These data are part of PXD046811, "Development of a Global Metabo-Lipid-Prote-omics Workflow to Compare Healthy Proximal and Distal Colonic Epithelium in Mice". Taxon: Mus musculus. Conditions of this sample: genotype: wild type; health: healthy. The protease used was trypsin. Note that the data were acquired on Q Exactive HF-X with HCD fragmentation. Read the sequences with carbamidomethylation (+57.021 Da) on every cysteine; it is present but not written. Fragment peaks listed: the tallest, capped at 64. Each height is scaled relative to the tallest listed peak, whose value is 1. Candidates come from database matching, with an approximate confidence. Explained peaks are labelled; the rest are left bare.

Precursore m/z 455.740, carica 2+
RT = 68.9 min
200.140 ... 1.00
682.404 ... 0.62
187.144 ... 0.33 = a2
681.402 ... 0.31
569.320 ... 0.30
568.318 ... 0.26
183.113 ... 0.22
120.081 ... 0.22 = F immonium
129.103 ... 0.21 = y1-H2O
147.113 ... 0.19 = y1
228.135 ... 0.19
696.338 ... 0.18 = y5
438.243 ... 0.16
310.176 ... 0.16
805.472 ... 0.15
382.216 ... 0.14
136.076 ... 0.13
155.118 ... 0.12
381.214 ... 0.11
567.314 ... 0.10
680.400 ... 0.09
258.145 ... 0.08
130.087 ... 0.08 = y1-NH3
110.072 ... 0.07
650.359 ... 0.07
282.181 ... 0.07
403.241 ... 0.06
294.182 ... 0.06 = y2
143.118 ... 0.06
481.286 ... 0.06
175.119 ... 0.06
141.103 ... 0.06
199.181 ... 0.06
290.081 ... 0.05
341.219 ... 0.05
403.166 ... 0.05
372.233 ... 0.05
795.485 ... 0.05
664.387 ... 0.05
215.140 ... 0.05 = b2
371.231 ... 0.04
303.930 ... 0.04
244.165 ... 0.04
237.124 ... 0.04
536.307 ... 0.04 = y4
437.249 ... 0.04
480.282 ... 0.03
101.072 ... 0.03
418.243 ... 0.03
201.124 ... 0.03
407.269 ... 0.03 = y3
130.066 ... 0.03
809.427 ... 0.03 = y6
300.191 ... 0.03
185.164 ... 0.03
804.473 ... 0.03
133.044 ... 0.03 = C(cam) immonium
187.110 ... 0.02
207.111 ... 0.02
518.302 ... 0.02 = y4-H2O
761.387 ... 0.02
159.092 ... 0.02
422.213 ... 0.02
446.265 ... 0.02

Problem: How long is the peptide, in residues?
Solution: The peptide is 7 residues long.

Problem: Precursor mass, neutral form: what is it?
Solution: It comes to 909.465 Da, via (m/z − 1.00728) × 2.

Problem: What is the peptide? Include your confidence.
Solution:
  TLCEIFK	99%

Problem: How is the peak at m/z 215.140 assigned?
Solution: The peak at m/z 215.140 is assigned to b2, which represents the first 2 residues (TL), charge 1+.